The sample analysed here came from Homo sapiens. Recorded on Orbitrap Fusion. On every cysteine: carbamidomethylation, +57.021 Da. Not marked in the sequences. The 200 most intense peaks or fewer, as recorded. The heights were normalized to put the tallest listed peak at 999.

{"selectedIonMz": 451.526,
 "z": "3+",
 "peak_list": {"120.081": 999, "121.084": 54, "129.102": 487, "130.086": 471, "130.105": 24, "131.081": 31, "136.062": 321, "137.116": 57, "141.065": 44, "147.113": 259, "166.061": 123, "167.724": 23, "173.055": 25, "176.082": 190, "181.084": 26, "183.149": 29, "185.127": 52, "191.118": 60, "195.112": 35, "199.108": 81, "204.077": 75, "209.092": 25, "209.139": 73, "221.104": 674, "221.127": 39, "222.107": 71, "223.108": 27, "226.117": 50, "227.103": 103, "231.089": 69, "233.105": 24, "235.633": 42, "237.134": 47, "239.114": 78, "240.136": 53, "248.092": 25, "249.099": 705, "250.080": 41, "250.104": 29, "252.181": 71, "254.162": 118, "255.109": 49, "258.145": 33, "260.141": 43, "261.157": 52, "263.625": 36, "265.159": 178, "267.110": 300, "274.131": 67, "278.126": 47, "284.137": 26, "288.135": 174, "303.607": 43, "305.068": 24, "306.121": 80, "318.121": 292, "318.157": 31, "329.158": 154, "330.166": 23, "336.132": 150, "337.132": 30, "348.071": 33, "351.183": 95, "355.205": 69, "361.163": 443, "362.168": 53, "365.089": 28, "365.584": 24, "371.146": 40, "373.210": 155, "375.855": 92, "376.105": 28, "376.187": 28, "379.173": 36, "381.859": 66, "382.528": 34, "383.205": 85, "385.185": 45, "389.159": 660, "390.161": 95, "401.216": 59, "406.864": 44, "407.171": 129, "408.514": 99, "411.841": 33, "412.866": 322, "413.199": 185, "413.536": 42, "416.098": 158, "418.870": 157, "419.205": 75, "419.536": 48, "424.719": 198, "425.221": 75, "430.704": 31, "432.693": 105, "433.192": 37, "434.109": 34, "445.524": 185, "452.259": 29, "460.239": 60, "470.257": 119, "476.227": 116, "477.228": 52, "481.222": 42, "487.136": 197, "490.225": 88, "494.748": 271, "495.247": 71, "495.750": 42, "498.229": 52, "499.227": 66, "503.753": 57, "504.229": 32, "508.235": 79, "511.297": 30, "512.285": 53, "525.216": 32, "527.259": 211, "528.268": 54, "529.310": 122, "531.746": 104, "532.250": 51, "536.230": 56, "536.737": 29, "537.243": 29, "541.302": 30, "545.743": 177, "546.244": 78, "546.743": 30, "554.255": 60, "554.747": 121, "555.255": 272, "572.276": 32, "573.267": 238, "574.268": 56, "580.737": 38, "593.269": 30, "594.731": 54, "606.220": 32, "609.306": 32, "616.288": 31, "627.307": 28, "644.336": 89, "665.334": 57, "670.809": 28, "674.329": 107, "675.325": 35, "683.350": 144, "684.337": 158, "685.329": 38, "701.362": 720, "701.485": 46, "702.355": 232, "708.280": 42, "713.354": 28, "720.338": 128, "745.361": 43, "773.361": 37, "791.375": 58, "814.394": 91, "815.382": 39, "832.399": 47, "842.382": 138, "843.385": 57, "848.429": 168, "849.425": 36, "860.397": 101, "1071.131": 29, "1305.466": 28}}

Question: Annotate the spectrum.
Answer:
m/z 147.11: y(1) +K
m/z 373.21: y(3) +PE
m/z 529.31: y(4) +R
m/z 265.16: y(4)++
m/z 644.34: y(5) +D
m/z 701.36: y(6) +G
m/z 351.18: y(6)++
m/z 848.43: y(7) +F
m/z 424.72: y(7)++
m/z 460.24: y(8)++ +A
m/z 408.51: y(10)+++ +HS[Phospho]
m/z 267.11: b(2) +EH
m/z 434.11: b(3) +S[Phospho]
m/z 129.10: y(1)-H2O
m/z 130.09: y(1)-NH3
m/z 258.15: y(2)-H2O
m/z 511.30: y(4)-H2O
m/z 512.29: y(4)-NH3
m/z 627.31: y(5)-NH3
m/z 683.35: y(6)-H2O
m/z 684.34: y(6)-NH3
m/z 494.75: y(9)-H3PO4++
m/z 249.10: b(2)-H2O
m/z 336.13: b(3)-H3PO4
m/z 416.10: b(3)-H2O
m/z 407.17: b(4)-H3PO4
m/z 487.14: b(4)-H2O
m/z 490.23: b(9)-H3PO4++
m/z 554.75: b(10)-H3PO4++
m/z 594.73: b(10)-H2O++
m/z 239.11: a(2)
m/z 418.87: p-H3PO4+++
m/z 445.52: p-H2O+++
m/z 173.06: GD internal
m/z 199.11: PE-CO internal
m/z 209.09: PE-H2O internal
m/z 227.10: PE internal
m/z 254.16: RP internal
m/z 305.07: HS[Phospho] internal
m/z 329.16: GDR internal
m/z 376.11: HS[Phospho]A internal
m/z 383.21: RPE internal
m/z 476.23: FGDR internal
m/z 498.23: DRPE internal
m/z 120.08: Imm-F
m/z 121.08: Imm-F iso1
m/z 130.11: y(1)-H2O iso1
m/z 250.10: b(2)-H2O iso1
m/z 330.17: GDR internal iso1
m/z 337.13: b(3)-H3PO4 iso1
m/z 419.21: p-H3PO4+++ iso1
m/z 419.54: p-H3PO4+++ iso2
m/z 425.22: y(7)++ iso1
m/z 477.23: FGDR internal iso1
m/z 495.25: y(9)-H3PO4++ iso1
m/z 495.75: y(9)-H3PO4++ iso2
m/z 685.33: y(6)-NH3 iso1
m/z 702.36: y(6) iso1
m/z 849.43: y(7) iso1

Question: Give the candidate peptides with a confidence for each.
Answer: EHS[Phospho]AFGDRPEK (prob. 99%)